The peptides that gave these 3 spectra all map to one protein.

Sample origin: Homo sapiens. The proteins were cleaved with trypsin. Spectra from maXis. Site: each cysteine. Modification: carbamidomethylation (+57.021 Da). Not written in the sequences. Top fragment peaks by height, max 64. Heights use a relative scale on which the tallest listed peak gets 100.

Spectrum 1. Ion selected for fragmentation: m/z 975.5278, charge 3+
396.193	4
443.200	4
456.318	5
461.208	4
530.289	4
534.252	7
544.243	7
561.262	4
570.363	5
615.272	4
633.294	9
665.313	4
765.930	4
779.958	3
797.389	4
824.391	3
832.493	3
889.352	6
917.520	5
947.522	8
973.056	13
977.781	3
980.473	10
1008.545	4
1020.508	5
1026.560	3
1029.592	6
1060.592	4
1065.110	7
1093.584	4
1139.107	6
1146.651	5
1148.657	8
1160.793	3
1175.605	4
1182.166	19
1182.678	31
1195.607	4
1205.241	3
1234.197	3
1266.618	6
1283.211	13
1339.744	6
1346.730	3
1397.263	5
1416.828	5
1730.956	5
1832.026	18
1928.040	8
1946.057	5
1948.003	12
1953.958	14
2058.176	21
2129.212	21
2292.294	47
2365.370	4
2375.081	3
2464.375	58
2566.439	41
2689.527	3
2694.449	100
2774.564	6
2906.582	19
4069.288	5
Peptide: MVETTAYALLTSLNLKDIN[Deamidated]YVNPVIK
Chance of being right: 99%
Interpreted peaks:
mz,ion
456.318,y4
570.363,y5
832.493,y7
947.522,y8
1060.592,y9
1416.828,y12
765.930,y13++
1730.956,y15
1832.026,y16
973.056,y17++
2058.176,y18
1029.592,y18++
2129.212,y19
1065.110,y19++
2292.294,y20
1146.651,y20++
1182.166,y21++
2464.375,y22
1283.211,y23++
2694.449,y24
1397.263,y25++
461.208,b4
633.294,b6
980.473,b9
1928.040,y17-NH3
443.200,b4-H2O
544.243,b5-H2O
615.272,b6-H2O
1182.678,y21++ M+1

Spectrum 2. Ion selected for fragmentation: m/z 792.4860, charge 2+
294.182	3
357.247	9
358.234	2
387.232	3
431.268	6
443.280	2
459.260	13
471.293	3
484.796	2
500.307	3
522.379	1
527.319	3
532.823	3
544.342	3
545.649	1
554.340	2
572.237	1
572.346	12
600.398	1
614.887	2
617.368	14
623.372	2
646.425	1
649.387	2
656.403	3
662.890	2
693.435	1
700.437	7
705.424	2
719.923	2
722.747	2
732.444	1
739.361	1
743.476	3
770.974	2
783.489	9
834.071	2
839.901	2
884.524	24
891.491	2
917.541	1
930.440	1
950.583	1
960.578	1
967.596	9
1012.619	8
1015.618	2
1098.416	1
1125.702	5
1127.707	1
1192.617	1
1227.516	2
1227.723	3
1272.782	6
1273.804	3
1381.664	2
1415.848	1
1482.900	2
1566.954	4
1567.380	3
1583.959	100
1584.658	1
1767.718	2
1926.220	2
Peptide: TPLFLKPGIPYPIK
Chance of being right: 99%
Interpreted peaks:
mz,ion
357.247,y3
617.368,y5
884.524,y8
1012.619,y9
1125.702,y10
1272.782,y11
693.435,y12++
1482.900,y13
459.260,b4
572.346,b5
700.437,b6
967.596,b9
532.823,b10++
1227.723,b11
662.890,b12++
294.182,b3-H2O
554.340,b5-H2O
950.583,b9-NH3
431.268,a4
783.489,precursor-H2O++
1583.959,precursor
471.293,int PLFL

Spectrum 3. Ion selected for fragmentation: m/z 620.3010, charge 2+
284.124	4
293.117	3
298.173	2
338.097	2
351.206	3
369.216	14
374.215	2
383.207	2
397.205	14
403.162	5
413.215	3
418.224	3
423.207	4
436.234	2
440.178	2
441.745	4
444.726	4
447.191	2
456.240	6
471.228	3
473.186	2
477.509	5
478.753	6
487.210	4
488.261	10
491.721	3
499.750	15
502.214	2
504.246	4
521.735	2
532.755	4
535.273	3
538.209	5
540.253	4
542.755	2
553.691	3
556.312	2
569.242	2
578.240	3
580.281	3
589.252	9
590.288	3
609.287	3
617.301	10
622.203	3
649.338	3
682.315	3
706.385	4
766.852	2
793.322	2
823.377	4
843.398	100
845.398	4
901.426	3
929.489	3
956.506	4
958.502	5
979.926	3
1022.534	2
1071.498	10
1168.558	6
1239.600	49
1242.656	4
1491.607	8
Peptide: APDLPEENQAR
Chance of being right: 99%
Interpreted peaks:
mz,ion
374.215,y3
488.261,y4
617.301,y5
843.398,y7
1071.498,y9
1168.558,y10
284.124,b3
397.205,b4
471.228,y4-NH3
369.216,a4
1239.600,precursor

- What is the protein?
  Complement C5 (C5, P01031).